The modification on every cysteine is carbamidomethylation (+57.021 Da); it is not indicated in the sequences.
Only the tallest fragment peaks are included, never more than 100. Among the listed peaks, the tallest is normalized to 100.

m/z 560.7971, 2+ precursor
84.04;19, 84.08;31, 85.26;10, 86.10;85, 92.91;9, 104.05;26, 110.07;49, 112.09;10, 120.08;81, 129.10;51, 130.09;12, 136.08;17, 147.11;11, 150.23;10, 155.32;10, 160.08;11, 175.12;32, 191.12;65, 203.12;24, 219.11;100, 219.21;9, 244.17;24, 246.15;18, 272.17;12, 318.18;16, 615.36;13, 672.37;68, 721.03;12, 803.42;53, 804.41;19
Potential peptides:
* AFVMGGNVVAR, probability 0.99
PTMs: none
Chemical formula: C49H81N15O13S
Error: -5.6 ppm
Cleavages seen: 5 of 10
From protein: Porin (NITMOv2_4596, A0A0K2GJ45)
Order not shown by the fragments: A1-F2, G5-V9
Marked peaks: immonium M (104.05) | immonium R-NH3 (112.09) | immonium F (120.08) | y1 (175.12) | a2 (191.12) | b2 (219.11) | y2 (246.15) | b3 (318.18) | y7 (672.37) | y8 (803.42)

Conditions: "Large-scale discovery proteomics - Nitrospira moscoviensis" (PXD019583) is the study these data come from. The sample was prepared from Nitrospira moscoviensis. Proteolytic enzyme: trypsin. Recorded on Q Exactive.